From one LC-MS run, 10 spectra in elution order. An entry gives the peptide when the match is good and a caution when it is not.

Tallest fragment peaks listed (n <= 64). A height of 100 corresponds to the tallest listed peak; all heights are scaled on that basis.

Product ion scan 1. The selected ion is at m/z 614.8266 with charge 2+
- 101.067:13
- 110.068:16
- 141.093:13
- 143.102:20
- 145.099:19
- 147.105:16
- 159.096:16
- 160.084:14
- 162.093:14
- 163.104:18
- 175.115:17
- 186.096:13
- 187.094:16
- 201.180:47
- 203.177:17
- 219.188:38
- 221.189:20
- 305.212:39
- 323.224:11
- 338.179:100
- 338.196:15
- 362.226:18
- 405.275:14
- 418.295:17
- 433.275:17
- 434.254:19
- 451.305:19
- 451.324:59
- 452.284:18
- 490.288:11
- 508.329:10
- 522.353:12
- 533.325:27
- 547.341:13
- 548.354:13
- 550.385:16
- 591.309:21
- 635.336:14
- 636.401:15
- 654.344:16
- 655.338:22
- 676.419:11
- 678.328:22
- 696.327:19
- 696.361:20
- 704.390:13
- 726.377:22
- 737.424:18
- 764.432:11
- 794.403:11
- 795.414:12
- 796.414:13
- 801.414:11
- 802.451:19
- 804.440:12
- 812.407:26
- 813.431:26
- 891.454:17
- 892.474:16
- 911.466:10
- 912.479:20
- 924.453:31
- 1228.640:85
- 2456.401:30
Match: no confident match

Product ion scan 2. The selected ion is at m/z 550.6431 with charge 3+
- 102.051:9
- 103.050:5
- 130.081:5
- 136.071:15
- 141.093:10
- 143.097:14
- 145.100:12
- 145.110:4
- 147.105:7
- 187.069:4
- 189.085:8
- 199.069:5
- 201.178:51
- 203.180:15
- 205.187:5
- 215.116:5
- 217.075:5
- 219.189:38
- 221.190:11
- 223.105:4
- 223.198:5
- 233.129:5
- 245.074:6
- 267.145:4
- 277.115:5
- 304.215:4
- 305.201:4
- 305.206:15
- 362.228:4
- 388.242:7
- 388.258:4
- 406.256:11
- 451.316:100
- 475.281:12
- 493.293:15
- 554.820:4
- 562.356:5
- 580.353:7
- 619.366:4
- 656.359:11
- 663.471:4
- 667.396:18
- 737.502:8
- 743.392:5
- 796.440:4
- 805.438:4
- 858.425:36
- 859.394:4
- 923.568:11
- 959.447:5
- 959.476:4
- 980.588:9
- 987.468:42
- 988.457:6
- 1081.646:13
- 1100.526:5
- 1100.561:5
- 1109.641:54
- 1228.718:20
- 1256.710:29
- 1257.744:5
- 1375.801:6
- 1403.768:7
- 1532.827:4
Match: unassigned

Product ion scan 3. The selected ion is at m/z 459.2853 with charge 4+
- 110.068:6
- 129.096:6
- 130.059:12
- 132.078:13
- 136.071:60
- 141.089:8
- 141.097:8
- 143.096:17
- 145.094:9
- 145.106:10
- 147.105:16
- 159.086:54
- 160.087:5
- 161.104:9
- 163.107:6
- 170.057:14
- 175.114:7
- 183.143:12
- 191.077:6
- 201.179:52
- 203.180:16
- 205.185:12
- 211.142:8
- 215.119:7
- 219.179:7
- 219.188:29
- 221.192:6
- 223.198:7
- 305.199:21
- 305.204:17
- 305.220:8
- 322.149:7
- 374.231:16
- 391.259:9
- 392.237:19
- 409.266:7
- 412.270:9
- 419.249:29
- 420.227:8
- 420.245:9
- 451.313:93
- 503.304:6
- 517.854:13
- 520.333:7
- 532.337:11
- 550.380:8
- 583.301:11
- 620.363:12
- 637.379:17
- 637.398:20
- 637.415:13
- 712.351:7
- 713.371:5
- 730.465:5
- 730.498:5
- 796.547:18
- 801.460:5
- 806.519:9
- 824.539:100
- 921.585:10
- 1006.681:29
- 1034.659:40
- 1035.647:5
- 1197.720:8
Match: (itraq8)-SK(itraq8)PLYWK(itraq8)
Probability correct: 85%
Peak assignments:
- 110.068:6 = ?
- 129.096:6 = ?
- 130.059:12 = ?
- 132.078:13 = ?
- 136.071:60 = ?
- 141.089:8 = ?
- 141.097:8 = ?
- 143.096:17 = ?
- 145.094:9 = ?
- 145.106:10 = ?
- 147.105:16 = ?
- 159.086:54 = ?
- 160.087:5 = ?
- 161.104:9 = ?
- 163.107:6 = ?
- 170.057:14 = ?
- 175.114:7 = ?
- 183.143:12 = ?
- 191.077:6 = ?
- 201.179:52 = ?
- 203.180:16 = ?
- 205.185:12 = ?
- 211.142:8 = ?
- 215.119:7 = ?
- 219.179:7 = ?
- 219.188:29 = ?
- 221.192:6 = ?
- 223.198:7 = ?
- 305.199:21 = ?
- 305.204:17 = ?
- 305.220:8 = ?
- 322.149:7 = ?
- 374.231:16 = ?
- 391.259:9 = ?
- 392.237:19 = b1
- 409.266:7 = ?
- 412.270:9 = ?
- 419.249:29 = ?
- 420.227:8 = ?
- 420.245:9 = ?
- 451.313:93 = y1
- 503.304:6 = ?
- 517.854:13 = b4++
- 520.333:7 = ?
- 532.337:11 = ?
- 550.380:8 = ?
- 583.301:11 = ?
- 620.363:12 = y2-NH3
- 637.379:17 = ?
- 637.398:20 = y2
- 637.415:13 = ?
- 712.351:7 = ?
- 713.371:5 = ?
- 730.465:5 = ?
- 730.498:5 = ?
- 796.547:18 = a2
- 801.460:5 = ?
- 806.519:9 = b2-H2O
- 824.539:100 = b2
- 921.585:10 = b3
- 1006.681:29 = a4
- 1034.659:40 = b4
- 1035.647:5 = ?
- 1197.720:8 = b5

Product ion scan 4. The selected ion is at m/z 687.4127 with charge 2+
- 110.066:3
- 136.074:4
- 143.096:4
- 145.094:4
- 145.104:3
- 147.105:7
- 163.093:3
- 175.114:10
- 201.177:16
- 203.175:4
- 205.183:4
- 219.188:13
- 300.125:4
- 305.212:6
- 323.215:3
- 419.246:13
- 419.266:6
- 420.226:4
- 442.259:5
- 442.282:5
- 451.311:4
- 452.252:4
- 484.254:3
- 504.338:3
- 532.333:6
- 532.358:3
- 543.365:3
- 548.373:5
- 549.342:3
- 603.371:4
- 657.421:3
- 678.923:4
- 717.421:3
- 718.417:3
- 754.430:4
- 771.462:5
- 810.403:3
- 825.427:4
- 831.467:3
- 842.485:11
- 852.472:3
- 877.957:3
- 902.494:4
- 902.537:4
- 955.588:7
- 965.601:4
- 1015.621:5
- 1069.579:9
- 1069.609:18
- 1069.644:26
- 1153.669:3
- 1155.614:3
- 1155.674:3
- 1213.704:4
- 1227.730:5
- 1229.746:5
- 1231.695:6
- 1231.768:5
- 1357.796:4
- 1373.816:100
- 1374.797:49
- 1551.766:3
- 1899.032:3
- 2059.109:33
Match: (itraq8)-NLANNALIAR
Probability correct: 70%
Peak assignments:
- 110.066:3 = ?
- 136.074:4 = ?
- 143.096:4 = ?
- 145.094:4 = ?
- 145.104:3 = ?
- 147.105:7 = ?
- 163.093:3 = ?
- 175.114:10 = ?
- 201.177:16 = ?
- 203.175:4 = ?
- 205.183:4 = ?
- 219.188:13 = ?
- 300.125:4 = ?
- 305.212:6 = cleaved tag
- 323.215:3 = ?
- 419.246:13 = ?
- 419.266:6 = ?
- 420.226:4 = ?
- 442.259:5 = ?
- 442.282:5 = ?
- 451.311:4 = ?
- 452.252:4 = ?
- 484.254:3 = ?
- 504.338:3 = a2
- 532.333:6 = b2
- 532.358:3 = ?
- 543.365:3 = y5
- 548.373:5 = ?
- 549.342:3 = ?
- 603.371:4 = b3
- 657.421:3 = ?
- 678.923:4 = ?
- 717.421:3 = b4
- 718.417:3 = ?
- 754.430:4 = y7-NH3
- 771.462:5 = y7
- 810.403:3 = ?
- 825.427:4 = ?
- 831.467:3 = b5
- 842.485:11 = y8
- 852.472:3 = ?
- 877.957:3 = ?
- 902.494:4 = b6
- 902.537:4 = ?
- 955.588:7 = ?
- 965.601:4 = ?
- 1015.621:5 = ?
- 1069.579:9 = ?
- 1069.609:18 = ?
- 1069.644:26 = ?
- 1153.669:3 = ?
- 1155.614:3 = ?
- 1155.674:3 = ?
- 1213.704:4 = ?
- 1227.730:5 = ?
- 1229.746:5 = ?
- 1231.695:6 = ?
- 1231.768:5 = ?
- 1357.796:4 = ?
- 1373.816:100 = p
- 1374.797:49 = ?
- 1551.766:3 = ?
- 1899.032:3 = ?
- 2059.109:33 = ?

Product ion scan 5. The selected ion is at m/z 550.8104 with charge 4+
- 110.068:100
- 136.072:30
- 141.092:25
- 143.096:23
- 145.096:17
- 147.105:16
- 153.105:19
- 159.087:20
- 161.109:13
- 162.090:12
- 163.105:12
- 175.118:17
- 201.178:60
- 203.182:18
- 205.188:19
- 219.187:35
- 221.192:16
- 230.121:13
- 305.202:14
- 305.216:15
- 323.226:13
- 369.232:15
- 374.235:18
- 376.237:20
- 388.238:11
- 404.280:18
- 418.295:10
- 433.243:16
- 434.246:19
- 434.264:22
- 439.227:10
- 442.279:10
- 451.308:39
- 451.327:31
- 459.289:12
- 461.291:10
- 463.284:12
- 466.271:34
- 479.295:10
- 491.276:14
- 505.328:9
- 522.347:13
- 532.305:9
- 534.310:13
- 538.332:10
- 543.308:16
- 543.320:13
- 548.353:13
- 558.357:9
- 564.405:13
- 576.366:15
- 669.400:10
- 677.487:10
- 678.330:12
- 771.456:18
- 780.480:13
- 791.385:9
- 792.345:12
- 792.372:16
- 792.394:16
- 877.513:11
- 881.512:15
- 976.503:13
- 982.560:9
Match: unassigned

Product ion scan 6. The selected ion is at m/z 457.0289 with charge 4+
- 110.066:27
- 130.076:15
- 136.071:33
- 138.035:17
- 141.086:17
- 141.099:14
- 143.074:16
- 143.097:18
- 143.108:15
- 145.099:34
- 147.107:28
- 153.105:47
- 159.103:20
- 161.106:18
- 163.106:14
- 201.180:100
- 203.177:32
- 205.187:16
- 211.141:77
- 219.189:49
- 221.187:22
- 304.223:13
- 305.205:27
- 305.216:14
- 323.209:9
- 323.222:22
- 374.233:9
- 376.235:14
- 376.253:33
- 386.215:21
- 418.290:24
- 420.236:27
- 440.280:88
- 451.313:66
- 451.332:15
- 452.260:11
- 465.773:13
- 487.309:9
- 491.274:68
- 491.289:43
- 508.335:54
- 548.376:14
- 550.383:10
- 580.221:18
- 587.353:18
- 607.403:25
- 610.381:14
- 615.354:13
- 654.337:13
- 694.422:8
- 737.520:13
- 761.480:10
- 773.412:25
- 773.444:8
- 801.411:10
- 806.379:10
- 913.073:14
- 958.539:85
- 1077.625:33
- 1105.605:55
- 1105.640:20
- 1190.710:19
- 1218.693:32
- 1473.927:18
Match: unidentified

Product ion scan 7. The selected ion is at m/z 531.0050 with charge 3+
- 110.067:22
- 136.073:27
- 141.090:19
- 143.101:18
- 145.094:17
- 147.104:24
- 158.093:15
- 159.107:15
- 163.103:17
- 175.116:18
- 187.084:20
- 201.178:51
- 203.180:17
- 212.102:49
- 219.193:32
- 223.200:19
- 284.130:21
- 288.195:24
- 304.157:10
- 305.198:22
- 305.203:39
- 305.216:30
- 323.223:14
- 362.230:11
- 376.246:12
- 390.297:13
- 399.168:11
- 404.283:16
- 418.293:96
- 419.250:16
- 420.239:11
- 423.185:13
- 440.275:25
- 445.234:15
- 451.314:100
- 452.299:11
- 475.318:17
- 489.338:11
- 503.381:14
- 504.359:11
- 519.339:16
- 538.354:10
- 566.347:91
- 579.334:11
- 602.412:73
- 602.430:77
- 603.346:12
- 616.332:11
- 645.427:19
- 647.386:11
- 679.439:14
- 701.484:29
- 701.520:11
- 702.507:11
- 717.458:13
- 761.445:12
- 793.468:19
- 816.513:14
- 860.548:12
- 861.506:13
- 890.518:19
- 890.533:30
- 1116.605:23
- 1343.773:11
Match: (itraq8)-LLAVPNIDK(itraq8)
Probability correct: 95%
Peak assignments:
- 110.067:22 = ?
- 136.073:27 = ?
- 141.090:19 = ?
- 143.101:18 = ?
- 145.094:17 = ?
- 147.104:24 = ?
- 158.093:15 = ?
- 159.107:15 = ?
- 163.103:17 = ?
- 175.116:18 = ?
- 187.084:20 = ?
- 201.178:51 = ?
- 203.180:17 = ?
- 212.102:49 = ?
- 219.193:32 = ?
- 223.200:19 = ?
- 284.130:21 = ?
- 288.195:24 = ?
- 304.157:10 = ?
- 305.198:22 = ?
- 305.203:39 = ?
- 305.216:30 = ?
- 323.223:14 = ?
- 362.230:11 = ?
- 376.246:12 = ?
- 390.297:13 = a1
- 399.168:11 = ?
- 404.283:16 = ?
- 418.293:96 = b1
- 419.250:16 = ?
- 420.239:11 = ?
- 423.185:13 = ?
- 440.275:25 = ?
- 445.234:15 = ?
- 451.314:100 = y1
- 452.299:11 = ?
- 475.318:17 = ?
- 489.338:11 = ?
- 503.381:14 = a2
- 504.359:11 = ?
- 519.339:16 = ?
- 538.354:10 = ?
- 566.347:91 = y2
- 579.334:11 = ?
- 602.412:73 = b3
- 602.430:77 = ?
- 603.346:12 = ?
- 616.332:11 = ?
- 645.427:19 = ?
- 647.386:11 = ?
- 679.439:14 = y3
- 701.484:29 = b4
- 701.520:11 = ?
- 702.507:11 = ?
- 717.458:13 = ?
- 761.445:12 = ?
- 793.468:19 = y4
- 816.513:14 = ?
- 860.548:12 = ?
- 861.506:13 = ?
- 890.518:19 = y5
- 890.533:30 = ?
- 1116.605:23 = ?
- 1343.773:11 = ?

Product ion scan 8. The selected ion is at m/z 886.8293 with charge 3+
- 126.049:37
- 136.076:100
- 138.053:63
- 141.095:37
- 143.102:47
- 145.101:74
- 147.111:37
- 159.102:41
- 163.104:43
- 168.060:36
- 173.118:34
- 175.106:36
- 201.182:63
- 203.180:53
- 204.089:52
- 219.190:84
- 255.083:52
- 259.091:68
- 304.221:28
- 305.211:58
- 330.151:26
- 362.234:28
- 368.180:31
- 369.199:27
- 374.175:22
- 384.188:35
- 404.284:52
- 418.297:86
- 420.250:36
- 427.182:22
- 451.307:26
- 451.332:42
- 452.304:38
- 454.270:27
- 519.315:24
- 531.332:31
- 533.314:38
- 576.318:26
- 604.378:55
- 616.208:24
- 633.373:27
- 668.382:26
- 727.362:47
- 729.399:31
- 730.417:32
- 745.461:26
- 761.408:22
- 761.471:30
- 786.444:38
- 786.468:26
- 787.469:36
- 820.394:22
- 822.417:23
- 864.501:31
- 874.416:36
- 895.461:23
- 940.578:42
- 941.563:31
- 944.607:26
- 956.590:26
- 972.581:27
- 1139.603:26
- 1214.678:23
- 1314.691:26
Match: no peptide assigned

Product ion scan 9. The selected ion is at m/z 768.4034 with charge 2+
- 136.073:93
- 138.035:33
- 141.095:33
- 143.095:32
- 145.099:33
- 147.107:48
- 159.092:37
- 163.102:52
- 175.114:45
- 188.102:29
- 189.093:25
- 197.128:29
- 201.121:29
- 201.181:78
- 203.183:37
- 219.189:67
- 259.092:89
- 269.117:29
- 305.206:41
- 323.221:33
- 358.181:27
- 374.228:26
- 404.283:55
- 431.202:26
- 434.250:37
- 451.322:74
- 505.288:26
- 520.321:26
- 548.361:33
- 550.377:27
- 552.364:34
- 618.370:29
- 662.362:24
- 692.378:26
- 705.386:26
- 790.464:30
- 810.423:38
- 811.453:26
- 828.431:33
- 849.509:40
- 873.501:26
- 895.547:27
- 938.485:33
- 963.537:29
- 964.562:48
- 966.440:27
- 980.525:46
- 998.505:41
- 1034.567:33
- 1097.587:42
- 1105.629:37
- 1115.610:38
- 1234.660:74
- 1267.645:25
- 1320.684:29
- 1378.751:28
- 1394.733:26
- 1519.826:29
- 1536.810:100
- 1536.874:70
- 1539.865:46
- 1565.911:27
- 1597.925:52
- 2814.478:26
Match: no confident match

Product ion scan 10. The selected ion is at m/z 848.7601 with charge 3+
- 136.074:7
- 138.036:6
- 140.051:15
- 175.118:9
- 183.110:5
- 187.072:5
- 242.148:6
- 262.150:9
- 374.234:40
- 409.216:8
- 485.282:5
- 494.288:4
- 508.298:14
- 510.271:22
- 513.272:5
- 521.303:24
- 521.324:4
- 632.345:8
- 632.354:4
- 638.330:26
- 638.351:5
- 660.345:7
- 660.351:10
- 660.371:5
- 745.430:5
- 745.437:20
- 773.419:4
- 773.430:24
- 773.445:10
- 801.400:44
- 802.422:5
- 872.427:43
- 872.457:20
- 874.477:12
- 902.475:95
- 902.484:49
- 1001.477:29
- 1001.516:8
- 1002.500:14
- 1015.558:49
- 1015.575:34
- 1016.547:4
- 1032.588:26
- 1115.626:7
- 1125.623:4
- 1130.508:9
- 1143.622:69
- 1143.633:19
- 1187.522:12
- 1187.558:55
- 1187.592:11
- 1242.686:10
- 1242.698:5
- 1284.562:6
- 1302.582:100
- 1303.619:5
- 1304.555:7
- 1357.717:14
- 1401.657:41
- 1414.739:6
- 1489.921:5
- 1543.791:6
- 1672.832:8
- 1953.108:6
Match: not identified

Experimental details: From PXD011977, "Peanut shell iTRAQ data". Origin (species): Arachis hypogaea. Experimental condition: run type: fraction series; material: shell; extract: high-pH reversed-phase peptide fraction; itraq channels: mixed treatment conditions. Proteolysis: trypsin. The experiment used TripleTOF 5600 as its mass spectrometer.